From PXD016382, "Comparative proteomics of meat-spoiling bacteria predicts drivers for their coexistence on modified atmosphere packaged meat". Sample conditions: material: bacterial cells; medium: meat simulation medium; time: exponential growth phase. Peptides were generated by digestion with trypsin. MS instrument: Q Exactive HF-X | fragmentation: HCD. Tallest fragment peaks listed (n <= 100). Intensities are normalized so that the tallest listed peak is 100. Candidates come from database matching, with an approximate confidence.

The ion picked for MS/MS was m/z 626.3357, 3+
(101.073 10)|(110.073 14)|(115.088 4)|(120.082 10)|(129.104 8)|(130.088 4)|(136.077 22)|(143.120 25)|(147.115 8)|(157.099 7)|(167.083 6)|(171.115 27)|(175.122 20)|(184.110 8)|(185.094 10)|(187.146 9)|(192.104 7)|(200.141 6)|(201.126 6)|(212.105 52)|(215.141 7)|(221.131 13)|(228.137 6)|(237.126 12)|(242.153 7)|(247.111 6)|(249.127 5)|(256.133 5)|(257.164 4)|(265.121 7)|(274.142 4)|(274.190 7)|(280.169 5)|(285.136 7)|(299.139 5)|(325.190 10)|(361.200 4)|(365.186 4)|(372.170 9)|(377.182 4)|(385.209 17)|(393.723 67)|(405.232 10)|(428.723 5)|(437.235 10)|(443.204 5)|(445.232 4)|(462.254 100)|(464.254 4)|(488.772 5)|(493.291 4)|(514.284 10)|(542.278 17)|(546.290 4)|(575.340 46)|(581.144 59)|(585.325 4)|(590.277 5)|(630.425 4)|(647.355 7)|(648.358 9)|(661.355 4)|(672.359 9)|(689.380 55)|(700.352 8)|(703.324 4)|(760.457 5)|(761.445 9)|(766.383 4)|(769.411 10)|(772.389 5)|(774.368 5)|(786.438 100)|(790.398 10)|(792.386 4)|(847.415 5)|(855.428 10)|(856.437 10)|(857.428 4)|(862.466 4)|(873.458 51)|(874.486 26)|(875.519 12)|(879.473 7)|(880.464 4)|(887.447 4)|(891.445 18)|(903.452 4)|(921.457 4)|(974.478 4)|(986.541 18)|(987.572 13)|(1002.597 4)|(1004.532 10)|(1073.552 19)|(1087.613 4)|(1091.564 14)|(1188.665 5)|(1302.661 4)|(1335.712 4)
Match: VAAYHFTTLSPNIGMVR
ID confidence: near certain
Monoisotopic mass: 1875.9665 Da
Precursor mass error: +10.0 ppm
Share of listed intensity explained: 68%
Bonds covered: 13 of 16
Neutral mass: 1875.985 Da
Stretches of unproven order: V1-A2, Y4-H5, F6-T7
Fragment ions: 110.073 = immonium H | 120.082 = immonium F | 136.077 = immonium Y | 143.120 = a2 | 157.099 = internal-SP-CO | 167.083 = internal-SP-H2O | 171.115 = b2 | 175.122 = y1 | 184.110 = internal-PN-CO | 185.094 = internal-SP | 187.146 = internal-TL-CO | 200.141 = internal-NI-CO | 201.126 = internal-LS | 212.105 = internal-PN | 215.141 = internal-TL | 221.131 = internal-FT-CO | 228.137 = internal-NI | 242.153 = b3 | 249.127 = internal-FT | 257.164 = y2-NH3 | 274.190 = y2 | 285.136 = internal-HF | 299.139 = internal-SPN | 325.190 = internal-PNI | 372.170 = internal-AYH | 385.209 = y7-NH3 2+ | 393.723 = y7 2+ | 405.232 = y3 | 428.723 = y8-NH3 2+ | 437.235 = y8 2+ | 445.232 = y4-NH3 | 462.254 = y4 | 514.284 = a5 | 542.278 = b5 | 546.290 = b10 2+ | 575.340 = y5 | 672.359 = y6-NH3 | 689.380 = y6 | 769.411 = y7-NH3 | 772.389 = b7-H2O | 786.438 = y7 | 790.398 = b7 | 856.437 = y8-NH3 | 880.464 = y16-H2O 2+ | 891.445 = b8 | 1004.532 = b9 | 1073.552 = b10-H2O | 1087.613 = y10 | 1091.564 = b10 | 1302.661 = b12 | 1335.712 = y12